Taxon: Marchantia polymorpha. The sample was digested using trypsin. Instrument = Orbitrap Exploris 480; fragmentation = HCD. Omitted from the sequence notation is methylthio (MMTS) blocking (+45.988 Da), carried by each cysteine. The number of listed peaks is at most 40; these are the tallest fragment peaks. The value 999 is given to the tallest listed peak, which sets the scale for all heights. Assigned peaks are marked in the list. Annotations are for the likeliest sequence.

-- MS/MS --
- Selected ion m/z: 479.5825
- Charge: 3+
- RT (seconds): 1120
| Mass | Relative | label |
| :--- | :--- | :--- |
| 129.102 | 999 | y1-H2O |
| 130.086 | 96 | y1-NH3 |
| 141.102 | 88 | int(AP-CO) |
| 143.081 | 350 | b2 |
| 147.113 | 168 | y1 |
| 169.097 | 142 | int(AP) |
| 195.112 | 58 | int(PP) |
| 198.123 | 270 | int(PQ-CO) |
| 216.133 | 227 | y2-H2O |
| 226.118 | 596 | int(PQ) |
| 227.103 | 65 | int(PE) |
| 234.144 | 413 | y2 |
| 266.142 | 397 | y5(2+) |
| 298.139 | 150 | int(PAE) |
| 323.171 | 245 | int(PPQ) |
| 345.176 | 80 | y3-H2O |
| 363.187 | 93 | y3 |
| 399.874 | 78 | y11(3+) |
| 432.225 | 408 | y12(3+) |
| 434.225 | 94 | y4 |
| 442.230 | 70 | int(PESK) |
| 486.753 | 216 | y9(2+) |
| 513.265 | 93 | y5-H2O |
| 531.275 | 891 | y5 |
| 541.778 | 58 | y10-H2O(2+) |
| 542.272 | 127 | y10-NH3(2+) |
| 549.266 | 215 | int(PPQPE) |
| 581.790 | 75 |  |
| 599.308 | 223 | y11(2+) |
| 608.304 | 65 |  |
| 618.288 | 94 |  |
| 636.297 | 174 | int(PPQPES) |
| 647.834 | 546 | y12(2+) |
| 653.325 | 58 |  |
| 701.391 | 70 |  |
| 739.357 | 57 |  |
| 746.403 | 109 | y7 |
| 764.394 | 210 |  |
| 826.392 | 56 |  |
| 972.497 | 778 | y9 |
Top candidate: AAPPQPESKPAESK - 99%
PTMs: none; Formula: C62H101N17O22; Calculated monoisotopic mass: 1435.7307 Da; Backbone bonds with an ion: 9 of 13; Source protein: Uncharacterized protein (AXG93_209s1180, A0A176VHK3); Organism: Marchantia polymorpha; Precursor neutral mass: 1435.726 Da; Residues the ladder does not order: P4-Q5, P6-E7, S8-K9